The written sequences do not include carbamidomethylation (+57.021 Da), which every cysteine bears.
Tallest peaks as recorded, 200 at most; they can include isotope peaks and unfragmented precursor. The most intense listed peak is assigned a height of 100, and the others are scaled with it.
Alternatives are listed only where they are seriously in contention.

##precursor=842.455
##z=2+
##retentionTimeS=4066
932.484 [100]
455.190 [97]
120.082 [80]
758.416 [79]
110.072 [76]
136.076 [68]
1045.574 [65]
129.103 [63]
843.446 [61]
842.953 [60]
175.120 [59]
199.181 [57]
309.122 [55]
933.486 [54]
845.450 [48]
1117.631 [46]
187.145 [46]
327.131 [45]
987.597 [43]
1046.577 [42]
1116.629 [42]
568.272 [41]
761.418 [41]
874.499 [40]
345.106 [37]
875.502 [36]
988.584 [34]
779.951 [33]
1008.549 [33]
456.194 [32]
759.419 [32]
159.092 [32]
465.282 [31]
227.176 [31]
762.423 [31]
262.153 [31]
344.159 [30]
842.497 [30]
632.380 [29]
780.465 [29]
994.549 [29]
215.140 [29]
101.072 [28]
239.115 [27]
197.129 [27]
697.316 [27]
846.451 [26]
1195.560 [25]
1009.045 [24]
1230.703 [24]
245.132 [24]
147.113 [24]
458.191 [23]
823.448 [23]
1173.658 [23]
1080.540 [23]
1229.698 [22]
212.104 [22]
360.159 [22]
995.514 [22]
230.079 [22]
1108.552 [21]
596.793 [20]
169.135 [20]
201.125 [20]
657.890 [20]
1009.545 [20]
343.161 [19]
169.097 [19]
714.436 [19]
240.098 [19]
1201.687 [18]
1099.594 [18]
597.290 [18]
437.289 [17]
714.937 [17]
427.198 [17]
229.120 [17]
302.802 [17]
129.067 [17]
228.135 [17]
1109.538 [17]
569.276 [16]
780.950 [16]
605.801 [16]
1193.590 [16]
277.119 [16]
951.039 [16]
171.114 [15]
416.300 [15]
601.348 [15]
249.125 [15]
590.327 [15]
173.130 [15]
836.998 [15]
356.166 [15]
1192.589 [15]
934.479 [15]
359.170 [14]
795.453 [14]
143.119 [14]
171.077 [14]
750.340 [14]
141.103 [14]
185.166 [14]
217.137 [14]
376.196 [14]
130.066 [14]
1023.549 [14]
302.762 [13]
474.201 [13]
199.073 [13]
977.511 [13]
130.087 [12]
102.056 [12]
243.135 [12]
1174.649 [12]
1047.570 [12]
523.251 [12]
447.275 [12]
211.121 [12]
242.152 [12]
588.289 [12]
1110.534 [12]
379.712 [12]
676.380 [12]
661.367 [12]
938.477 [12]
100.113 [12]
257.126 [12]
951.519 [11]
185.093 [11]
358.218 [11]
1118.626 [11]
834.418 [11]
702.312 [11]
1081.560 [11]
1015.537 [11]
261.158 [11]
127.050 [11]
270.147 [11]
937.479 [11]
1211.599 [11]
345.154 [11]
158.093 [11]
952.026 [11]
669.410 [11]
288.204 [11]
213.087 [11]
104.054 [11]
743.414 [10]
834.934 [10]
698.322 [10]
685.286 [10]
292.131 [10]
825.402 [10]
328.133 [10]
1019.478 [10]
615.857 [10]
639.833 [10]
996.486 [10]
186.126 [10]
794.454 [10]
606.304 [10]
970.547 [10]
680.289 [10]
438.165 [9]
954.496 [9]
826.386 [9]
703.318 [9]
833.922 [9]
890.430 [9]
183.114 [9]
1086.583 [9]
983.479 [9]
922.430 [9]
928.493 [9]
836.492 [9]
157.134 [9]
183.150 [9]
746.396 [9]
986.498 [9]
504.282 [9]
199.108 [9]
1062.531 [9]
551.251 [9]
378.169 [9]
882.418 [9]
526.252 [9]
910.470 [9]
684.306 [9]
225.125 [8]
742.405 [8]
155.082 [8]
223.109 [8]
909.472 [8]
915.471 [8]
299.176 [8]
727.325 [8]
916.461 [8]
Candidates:
1. (pyro)-QSQQLELLESELRK (confidence 99%)
Modifications: cyclisation to pyroglutamate on the N-terminus
Chemical formula: C72H122N20O26
Backbone bonds with an ion: 10 of 13
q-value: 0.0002
Order taken from the database: Q1-S2, S10-E11, L12-R13
Assigned peaks:
101.072 imm Q
102.056 imm E
129.103 y1-18
130.087 y1-17
147.113 y1
171.077 a2
199.073 b2
309.122 b3-18
327.131 b3
328.133 b3 M+1
344.159 internal-SQQ
416.300 y3
427.198 a4
438.165 b4-17
455.190 b4
456.194 b4 M+1
551.251 b5-17
568.272 b5
569.276 b5 M+1
632.380 y5
680.289 b6-17
697.316 b6
698.322 b6 M+1
743.414 y12^2
761.418 y6
762.423 y6 M+1
874.499 y7
875.502 y7 M+1
987.597 y8
1099.594 y9-17
1116.629 y9
1117.631 y9 M+1
1118.626 y9 M+2

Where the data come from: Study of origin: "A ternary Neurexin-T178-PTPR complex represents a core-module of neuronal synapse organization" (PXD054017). Species in the dataset: Mus musculus and Rattus norvegicus. Cleavage enzyme: trypsin. Precursors were fragmented using HCD.